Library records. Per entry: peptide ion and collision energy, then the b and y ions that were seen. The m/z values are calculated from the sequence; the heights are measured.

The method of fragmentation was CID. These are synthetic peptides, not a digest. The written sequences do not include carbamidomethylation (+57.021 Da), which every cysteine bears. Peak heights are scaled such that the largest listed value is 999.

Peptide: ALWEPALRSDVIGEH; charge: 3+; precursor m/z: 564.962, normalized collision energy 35
185.128 30 b2
371.208 20 b3
500.250 40 b4
597.303 420 b5
661.839 110 y12++
754.878 999 y13++

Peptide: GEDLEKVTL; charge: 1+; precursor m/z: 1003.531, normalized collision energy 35
302.098 20 b3
415.182 30 b4
460.313 40 y4
544.225 130 b5
672.320 70 b6
702.440 30 y6
771.388 999 b7
817.467 40 y7
872.436 340 b8

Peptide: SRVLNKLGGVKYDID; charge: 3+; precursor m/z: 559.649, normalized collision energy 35
228.650 14 b4++
244.140 42 b2
247.129 69 y2
327.161 28 y5++
343.209 42 b3
349.719 42 b6++
406.261 735 b7++
433.716 42 y8++
434.772 83 b8++
456.293 166 b4
463.283 42 b9++
490.258 97 y9++
512.817 125 b10++
525.219 28 y4
570.336 194 b5
576.864 180 b11++
611.327 42 y11++
653.314 111 y5
658.396 222 b12++
667.869 125 y12++
698.431 527 b6
715.909 999 b13++
717.404 291 y13++
752.383 55 y6
772.451 971 b14++
809.404 125 y7
811.515 42 b7
866.425 610 y8
868.536 97 b8
979.509 97 y9
1024.626 14 b10

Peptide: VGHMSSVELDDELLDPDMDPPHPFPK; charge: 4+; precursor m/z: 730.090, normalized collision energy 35
241.471 10 y6+++
312.164 20 y8+++
313.176 20 y5++
355.844 20 y9+++
410.229 150 y7++
414.189 30 b8++
425.197 20 b4
426.538 40 y11+++
467.743 20 y8++
470.731 90 b9++
488.287 40 y4
502.575 10 y13+++
512.229 70 b5
528.245 110 b10++
533.263 30 y9++
540.269 30 y14+++
583.284 30 y15+++
585.758 80 b11++
590.776 10 y10++
599.261 90 b6
621.626 30 y16+++
625.346 40 y5
639.303 809 y11++
650.280 290 b12++
659.968 30 y17+++
696.816 919 y12++
697.663 400 y18+++
698.329 400 b7
706.822 450 b13++
722.398 20 y6
740.677 30 y19+++
753.358 999 y13++
763.364 190 b14++
773.700 20 y20+++
802.711 20 y21+++
809.900 450 y14++
810.691 190 b22+++
819.451 250 y7
820.877 330 b15++
827.372 140 b8
869.404 20 b16++
874.422 170 y15++
875.401 90 y23+++
892.065 10 b24+++
921.088 20 y24+++
924.416 20 b25+++
926.917 20 b17++
931.935 270 y16++
934.478 20 y8
940.456 80 b9
989.449 310 y17++
1045.991 50 y18++
1049.951 80 b19++
1055.483 30 b10
1065.519 10 y9
1110.512 20 y19++
1170.510 20 b11
1264.059 10 b23++
1277.598 20 y11
1299.552 30 b12

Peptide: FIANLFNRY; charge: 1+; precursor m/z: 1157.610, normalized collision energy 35
338.182 20 y2
446.240 100 b4
452.225 60 y3
559.324 160 b5
599.294 90 y4
706.392 80 b6
712.378 140 y5
820.435 60 b7
826.421 100 y6
897.458 140 y7
976.536 999 b8
1010.542 70 y8

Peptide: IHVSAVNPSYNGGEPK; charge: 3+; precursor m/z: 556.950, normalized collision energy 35
244.166 100 y2
251.150 80 b2
304.182 20 b6++
350.219 50 b3
361.203 100 b7++
373.208 20 y3
382.682 40 y7++
409.730 70 b8++
430.230 170 y4
453.246 260 b9++
474.725 999 y9++
487.251 90 y5
508.288 60 b5
531.746 210 y10++
534.777 130 b10++
591.799 100 b11++
601.294 210 y6
607.356 200 b6
620.309 40 b12++
648.820 20 b13++
709.849 30 y14++
713.341 220 b14++
721.399 529 b7
764.357 310 y7
778.379 40 y15++
851.389 50 y8
905.484 20 b9
948.442 170 y9

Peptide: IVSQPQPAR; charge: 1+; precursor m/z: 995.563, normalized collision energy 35
300.192 13 b3
343.209 234 y3
428.250 182 b4
471.267 13 y4
525.303 65 b5
568.320 999 y5
653.362 337 b6
696.379 221 y6
750.414 39 b7
783.411 350 y7
821.452 272 b8
882.479 78 y8

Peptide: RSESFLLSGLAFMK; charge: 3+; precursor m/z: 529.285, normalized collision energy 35
187.095 25 b3++
213.114 136 y3++
230.611 12 b4++
244.140 25 b2
248.633 12 y4++
278.153 86 y2
304.145 25 b5++
333.686 25 y6++
360.687 321 b6++
373.183 49 b3
377.202 333 y7++
417.229 938 b7++
425.222 493 y3
433.744 530 y8++
460.215 74 b4
460.745 999 b8++
489.256 148 b9++
490.286 160 y9++
496.259 432 y4
545.798 382 b10++
563.820 12 y10++
581.317 555 b11++
607.283 370 b5
609.343 222 y5
654.851 284 b12++
666.364 728 y6
671.857 49 y12++
715.373 37 y13++
720.367 987 b6
753.396 801 y7
833.452 173 b7
866.480 148 y8
977.505 62 b9
979.565 12 y9

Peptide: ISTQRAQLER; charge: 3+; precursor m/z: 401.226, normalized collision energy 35
175.119 10 y1
201.123 100 b2
308.674 40 y5++
329.188 619 b6++
386.725 40 y6++
393.217 20 b7++
417.246 20 y3
450.754 90 y7++
501.278 999 y8++
545.304 769 y4